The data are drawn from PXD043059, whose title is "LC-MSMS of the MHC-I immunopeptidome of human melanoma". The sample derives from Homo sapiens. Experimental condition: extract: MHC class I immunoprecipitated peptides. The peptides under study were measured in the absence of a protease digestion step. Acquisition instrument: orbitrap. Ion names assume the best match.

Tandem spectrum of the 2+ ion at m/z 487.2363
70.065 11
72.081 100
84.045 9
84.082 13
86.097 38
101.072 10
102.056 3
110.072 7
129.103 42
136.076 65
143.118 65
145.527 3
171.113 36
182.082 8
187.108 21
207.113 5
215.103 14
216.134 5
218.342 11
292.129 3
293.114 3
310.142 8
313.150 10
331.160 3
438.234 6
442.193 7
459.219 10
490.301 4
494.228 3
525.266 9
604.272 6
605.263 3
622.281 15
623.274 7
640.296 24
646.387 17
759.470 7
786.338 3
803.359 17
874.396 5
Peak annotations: 182.082 (y1), 310.142 (y2), 438.234 (y3), 525.266 (y4), 640.296 (y5), 803.359 (y6), 874.396 (y7), 171.113 (b2), 292.129 (y2-H2O), 293.114 (y2-NH3), 622.281 (y5-H2O), 623.274 (y5-NH3), 786.338 (y6-NH3), 143.118 (a2), 216.134 (int SK), 313.150 (int DSK-H2O), 331.160 (int DSK), 459.219 (int DSKQ), 494.228 (int YDSK), 72.081 (imm(V)), 84.045 (imm(Q-NH3)), 84.082 (imm(K-NH3)), 101.072 (imm(Q)), 136.076 (imm(Y))
Ranked matches:
1. VAYDSKQY 0.99
Chemical formula: C44H64N10O15
Calculated mass: 972.4553 Da
Precursor mass error: +2.9 ppm
Explained intensity: 69%
Bonds covered: 7 of 7
Species: Homo sapiens
Order taken from the database: none